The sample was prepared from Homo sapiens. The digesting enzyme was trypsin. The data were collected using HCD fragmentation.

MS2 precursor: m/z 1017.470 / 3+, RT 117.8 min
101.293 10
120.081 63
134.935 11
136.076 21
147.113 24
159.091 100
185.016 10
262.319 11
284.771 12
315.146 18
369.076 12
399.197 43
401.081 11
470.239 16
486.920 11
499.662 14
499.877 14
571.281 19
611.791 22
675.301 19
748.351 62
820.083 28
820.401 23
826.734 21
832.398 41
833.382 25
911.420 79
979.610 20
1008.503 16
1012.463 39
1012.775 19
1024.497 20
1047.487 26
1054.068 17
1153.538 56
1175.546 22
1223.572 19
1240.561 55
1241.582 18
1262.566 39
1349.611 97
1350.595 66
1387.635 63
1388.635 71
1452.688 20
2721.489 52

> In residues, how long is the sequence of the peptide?
It contains 26 residues.

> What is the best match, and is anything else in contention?
TTRSSSQYIESFWQSSQSQNFTAHDK
Posterior probability: 99%

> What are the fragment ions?
Imm-F: 120.081
Imm-Y: 136.076
y1: 147.113
Imm-W: 159.091
int(WQ): 315.146
y3: 399.197
y4: 470.239
y5: 571.281
b11-H2O++: 611.791
y12++: 675.301
b7: 748.351
y7: 832.398
b8: 911.420
b9: 1024.497
y9: 1047.487
b10: 1153.538
y10: 1175.546
b11-NH3: 1223.572
b11: 1240.561
y11: 1262.566
y12: 1349.611
b12: 1387.635
b12 13C: 1388.635

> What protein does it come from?
Torsin-1A-interacting protein 1 (TOR1AIP1, Q5JTV8), residues 249 to 274.

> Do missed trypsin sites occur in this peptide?
1, after R3.

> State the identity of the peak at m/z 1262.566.
The signal at m/z 1262.566 corresponds to y11, namely the last 11 residues (SQSQNFTAHDK), charge 1+.

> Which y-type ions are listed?
y1, y3, y4, y5, y7, y9, y10, y11 and y12.